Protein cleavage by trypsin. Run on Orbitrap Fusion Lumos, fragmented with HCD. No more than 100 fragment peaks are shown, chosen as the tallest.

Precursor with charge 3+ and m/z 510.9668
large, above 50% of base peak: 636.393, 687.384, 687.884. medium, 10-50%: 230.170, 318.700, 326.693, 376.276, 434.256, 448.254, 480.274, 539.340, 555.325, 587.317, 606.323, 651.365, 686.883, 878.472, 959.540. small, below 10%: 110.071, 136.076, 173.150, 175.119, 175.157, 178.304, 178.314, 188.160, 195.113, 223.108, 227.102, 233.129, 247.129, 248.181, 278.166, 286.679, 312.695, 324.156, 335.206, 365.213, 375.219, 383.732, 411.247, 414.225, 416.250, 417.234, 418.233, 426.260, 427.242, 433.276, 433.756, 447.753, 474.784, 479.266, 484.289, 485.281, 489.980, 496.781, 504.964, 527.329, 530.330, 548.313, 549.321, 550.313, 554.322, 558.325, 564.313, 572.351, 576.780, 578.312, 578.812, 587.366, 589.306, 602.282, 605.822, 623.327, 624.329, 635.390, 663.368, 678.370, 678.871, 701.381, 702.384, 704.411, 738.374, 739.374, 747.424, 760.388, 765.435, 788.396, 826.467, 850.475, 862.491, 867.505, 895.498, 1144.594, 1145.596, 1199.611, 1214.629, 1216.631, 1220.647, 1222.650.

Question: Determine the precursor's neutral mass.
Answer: 1529.879 Da, obtained as 3 × (m/z − 1.00728).

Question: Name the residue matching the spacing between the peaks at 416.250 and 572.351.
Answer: Between the peaks lies a gap of 156.101, matching arginine (R), for which the residue mass is 156.101.

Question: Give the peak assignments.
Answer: {"376.276": "y1", "539.340": "y2", "636.393": "y3", "318.700": "y3^2", "765.435": "y4", "862.491": "y5", "959.540": "y6", "480.274": "y6^2", "558.325": "y7^2", "416.250": "b1", "572.351": "b2", "286.679": "b2^2", "335.206": "b3^2", "383.732": "b4^2", "895.498": "b5", "448.254": "b5^2", "496.781": "b6^2", "578.312": "b7^2", "747.424": "y4-18", "549.321": "y7-18^2", "555.325": "b2-17", "278.166": "b2-17^2", "326.693": "b3-17^2", "375.219": "b4-17^2", "878.472": "b5-17", "867.505": "a5", "504.964": "p-18^3", "195.113": "PP internal", "227.102": "PE internal", "324.156": "PPE internal", "136.076": "immonium Y", "230.170": "cleaved tag", "578.812": "b7^2 13C"}

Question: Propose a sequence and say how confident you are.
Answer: (tmt)-WRPPEPYK(tmt) - 99%